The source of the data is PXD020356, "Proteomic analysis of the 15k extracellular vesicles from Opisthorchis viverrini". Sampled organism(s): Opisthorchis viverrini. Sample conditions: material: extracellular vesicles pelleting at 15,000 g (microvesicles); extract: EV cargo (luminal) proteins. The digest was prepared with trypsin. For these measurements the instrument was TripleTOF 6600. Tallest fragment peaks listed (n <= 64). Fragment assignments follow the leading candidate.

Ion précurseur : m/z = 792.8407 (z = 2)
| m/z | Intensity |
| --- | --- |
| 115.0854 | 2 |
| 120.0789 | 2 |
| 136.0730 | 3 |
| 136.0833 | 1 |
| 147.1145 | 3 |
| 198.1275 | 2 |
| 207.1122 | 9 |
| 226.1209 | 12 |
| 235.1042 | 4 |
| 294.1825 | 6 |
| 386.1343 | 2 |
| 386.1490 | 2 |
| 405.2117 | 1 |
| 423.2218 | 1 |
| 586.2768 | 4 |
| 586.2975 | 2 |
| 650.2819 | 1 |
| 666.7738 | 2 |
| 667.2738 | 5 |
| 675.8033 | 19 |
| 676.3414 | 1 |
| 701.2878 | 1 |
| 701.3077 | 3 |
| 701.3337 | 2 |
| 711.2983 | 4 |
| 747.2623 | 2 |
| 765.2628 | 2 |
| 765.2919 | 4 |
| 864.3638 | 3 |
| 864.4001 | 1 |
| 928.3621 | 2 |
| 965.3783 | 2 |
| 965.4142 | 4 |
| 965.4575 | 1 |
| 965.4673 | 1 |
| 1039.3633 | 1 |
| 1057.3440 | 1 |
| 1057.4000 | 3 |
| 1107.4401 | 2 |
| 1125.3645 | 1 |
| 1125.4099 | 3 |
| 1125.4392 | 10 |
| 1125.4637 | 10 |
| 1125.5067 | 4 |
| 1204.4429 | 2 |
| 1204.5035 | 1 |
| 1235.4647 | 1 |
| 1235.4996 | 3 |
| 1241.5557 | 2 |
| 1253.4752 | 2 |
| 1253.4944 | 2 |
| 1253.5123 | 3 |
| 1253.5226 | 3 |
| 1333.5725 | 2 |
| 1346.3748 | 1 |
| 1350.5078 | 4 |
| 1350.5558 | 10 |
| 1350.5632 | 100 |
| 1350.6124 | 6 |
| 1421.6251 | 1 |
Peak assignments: 147.1145 = y1 +K, 294.1825 = y2 +F, 423.2218 = y3 +E, 586.2768 = y4 +Y, 701.3077 = y5 +D, 864.3638 = y6 +Y, 965.4142 = y7 +T, 1125.4637 = y8 +C(+57.02), 1253.5123 = y9 +Q, 1350.5632 = y10 +P, 1421.6251 = y11 +A, 711.2983 = y11 2+, 235.1042 = b2 +YA, 405.2117 = y3-H2O, 1107.4401 = y8-H2O, 1235.4996 = y9-H2O, 666.7738 = y10-H2O 2+, 667.2738 = y10-NH3 2+, 207.1122 = a2, 386.1490 = internal-PQC(+57.02), 120.0789 = imm(F), 136.0730 = imm(Y)
Possible identities: {"YAPQC(+57.02)TYDYEFK": 0.99}
Modifications: carbamidomethylation on C5; Formula: C73H97N15O23S; Precursor mass error: +4.2 ppm; Residues the ladder does not order: none